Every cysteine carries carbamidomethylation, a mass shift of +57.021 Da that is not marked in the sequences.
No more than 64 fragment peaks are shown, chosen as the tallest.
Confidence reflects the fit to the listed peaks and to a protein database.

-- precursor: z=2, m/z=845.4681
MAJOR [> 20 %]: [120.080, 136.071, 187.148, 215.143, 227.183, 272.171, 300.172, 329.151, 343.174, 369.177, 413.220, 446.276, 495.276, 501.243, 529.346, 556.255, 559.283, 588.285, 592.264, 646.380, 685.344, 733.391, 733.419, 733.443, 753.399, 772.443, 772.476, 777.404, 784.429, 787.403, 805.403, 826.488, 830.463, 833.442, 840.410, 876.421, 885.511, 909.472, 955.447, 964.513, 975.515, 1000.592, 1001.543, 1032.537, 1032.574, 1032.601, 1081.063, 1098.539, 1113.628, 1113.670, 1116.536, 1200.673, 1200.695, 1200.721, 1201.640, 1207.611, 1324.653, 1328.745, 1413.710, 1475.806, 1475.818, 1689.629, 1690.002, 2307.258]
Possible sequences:
  TIFQSLDIGWQLLR, very high, 99%
Chemical formula: C79H124N20O21
Monoisotopic mass: 1688.9250 Da
Share of listed intensity explained: 23%
Bond coverage: 8 of 13
Species: Strongyloides stercoralis
Precursor neutral mass: 1688.922 Da
Residues the ladder does not order: T1-I2, L6-D7, Q11-R14
Annotated peaks: 529.346 (y4) | 772.443 (y6) | 1113.628 (y9) | 1200.673 (y10) | 1328.745 (y11) | 1475.806 (y12) | 215.143 (b2) | 805.403 (b7) | 975.515 (b9) | 559.283 (b5-H2O) | 787.403 (b7-H2O) | 120.080 (immonium F)

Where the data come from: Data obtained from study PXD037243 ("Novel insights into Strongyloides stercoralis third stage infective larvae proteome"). The sample derives from Strongyloides stercoralis. Sample conditions: material: infective third-stage larvae (iL3); time: 3 days agar plate culture; extract: RapiGest SF in TEAB lysate, tryptic digest. Peptides were generated by digestion with trypsin. The mass spectrometer used for acquisition was TripleTOF 5600.